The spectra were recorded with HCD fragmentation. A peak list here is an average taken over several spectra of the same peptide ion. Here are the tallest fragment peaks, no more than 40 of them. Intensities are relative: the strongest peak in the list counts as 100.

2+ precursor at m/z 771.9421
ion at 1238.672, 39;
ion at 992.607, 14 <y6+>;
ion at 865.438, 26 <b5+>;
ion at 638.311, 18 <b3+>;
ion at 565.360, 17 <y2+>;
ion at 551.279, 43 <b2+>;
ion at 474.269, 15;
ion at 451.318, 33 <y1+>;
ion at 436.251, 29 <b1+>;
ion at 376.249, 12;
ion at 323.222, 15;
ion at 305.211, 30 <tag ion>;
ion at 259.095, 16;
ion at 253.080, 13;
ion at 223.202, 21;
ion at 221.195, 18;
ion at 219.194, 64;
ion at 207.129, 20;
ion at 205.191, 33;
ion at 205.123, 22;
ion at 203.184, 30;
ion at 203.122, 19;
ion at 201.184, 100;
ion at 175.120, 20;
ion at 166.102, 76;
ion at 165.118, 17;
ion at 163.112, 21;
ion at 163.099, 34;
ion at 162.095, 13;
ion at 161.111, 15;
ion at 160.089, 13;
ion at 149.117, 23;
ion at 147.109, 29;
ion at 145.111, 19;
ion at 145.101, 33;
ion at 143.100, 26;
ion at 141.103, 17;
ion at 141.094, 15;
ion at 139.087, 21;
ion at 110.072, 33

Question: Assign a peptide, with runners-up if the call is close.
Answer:
#1 [iTRAQ8plex]-MDSLNLNK[iTRAQ8plex], 99%

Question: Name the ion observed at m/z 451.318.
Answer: What appears at m/z 451.318 is y1+, namely the last residue (K), charge 1+.

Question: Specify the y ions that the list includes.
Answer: y1, y2 and y6.

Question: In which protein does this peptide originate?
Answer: Phosphate-specific transport system accessory protein PhoU (phoU, P0A9K7), residues 1 to 8.

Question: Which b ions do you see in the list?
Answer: b1, b2, b3 and b5.